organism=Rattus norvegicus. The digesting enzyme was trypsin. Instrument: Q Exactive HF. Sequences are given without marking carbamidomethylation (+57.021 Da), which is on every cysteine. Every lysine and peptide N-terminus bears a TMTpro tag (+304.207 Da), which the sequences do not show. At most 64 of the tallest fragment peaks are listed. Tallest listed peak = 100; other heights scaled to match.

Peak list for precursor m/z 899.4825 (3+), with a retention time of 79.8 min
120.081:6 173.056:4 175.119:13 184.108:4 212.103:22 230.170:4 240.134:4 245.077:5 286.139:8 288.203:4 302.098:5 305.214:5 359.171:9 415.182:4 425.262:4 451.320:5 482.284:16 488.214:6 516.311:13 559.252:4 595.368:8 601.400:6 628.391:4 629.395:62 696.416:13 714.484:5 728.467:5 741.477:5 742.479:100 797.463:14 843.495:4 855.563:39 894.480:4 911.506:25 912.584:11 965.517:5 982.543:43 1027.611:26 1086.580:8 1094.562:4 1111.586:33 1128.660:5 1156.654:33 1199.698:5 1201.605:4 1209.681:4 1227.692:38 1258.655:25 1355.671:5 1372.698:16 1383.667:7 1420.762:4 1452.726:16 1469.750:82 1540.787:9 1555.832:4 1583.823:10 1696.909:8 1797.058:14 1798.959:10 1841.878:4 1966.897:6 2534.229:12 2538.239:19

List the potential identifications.
PGGLLLGDEAPNFEANTTIGHIR
Posterior probability: 0.99

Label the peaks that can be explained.
immonium F: 120.08
int GD: 173.06
y1: 175.12
int PN-28: 184.11
int PN: 212.10
int DE: 245.08
int LGD: 286.14
y2: 288.20
int GDE: 302.10
cleaved tag: 305.21
int PNF: 359.17
int LGDE: 415.18
y3: 425.26
y4: 482.28
int PNFE: 488.21
b3: 516.31
int PNFEA: 559.25
y5: 595.37
a4: 601.40
b4: 629.40
y6: 696.42
a5: 714.48
b5: 742.48
y7: 797.46
b6: 855.56
y8-17: 894.48
y8: 911.51
b7: 912.58
y9-17: 965.52
y9: 982.54
b8: 1027.61
y10-17: 1094.56
y10: 1111.59
a9: 1128.66
b9: 1156.65
a10: 1199.70
b10-18: 1209.68
b10: 1227.69
y11: 1258.66
y12-17: 1355.67
y12: 1372.70
y13-17: 1452.73
y13: 1469.75
y14: 1540.79
y17: 1841.88

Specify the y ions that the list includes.
y1, y2, y3, y4, y5, y6, y7, y8, y9, y10, y11, y12, y13, y14 and y17.